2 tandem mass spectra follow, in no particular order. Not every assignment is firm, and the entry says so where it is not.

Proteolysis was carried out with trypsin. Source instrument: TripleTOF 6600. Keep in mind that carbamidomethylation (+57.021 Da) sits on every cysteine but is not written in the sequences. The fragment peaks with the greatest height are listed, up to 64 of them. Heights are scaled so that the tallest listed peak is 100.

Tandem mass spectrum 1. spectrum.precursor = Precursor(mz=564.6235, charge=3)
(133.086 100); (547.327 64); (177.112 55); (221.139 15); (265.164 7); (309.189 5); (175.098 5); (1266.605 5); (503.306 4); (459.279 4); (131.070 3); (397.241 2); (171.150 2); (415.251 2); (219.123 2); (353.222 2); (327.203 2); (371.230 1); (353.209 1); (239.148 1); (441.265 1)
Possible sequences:
- (-17.03)-QAVLTQPPSVSGSPGQR, 0.60
- anything else, 0.40
Interpreted peaks: none made

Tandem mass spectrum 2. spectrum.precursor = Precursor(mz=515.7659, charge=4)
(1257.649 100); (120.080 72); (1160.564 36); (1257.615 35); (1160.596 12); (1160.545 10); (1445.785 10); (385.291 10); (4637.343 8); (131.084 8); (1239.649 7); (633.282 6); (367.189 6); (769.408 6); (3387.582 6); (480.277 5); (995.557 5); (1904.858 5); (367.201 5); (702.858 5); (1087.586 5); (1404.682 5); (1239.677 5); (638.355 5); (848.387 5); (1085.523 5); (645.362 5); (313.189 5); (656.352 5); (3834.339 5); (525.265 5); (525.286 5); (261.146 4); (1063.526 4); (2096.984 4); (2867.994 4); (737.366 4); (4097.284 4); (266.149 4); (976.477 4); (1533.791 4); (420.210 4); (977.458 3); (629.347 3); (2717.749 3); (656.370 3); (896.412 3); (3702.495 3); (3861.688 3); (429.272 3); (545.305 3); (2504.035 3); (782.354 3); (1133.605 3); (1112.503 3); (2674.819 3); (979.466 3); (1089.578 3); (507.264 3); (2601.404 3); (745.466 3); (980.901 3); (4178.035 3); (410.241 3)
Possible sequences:
- SAPSVTLFPPSKEELDTNK, 0.90
Interpreted peaks: Imm-F = 120.080, y2++ = 131.084, internal PSK = 313.189, internal PPSK = 410.241, b6-H2O = 525.265, b7-H2O = 638.355, internal PSVTLF = 645.362, b7 = 656.370, y12++ = 702.858, y7 = 848.387, y8 = 976.477, y9 = 1063.526, y10 = 1160.564, y11 = 1257.649, y12 = 1404.682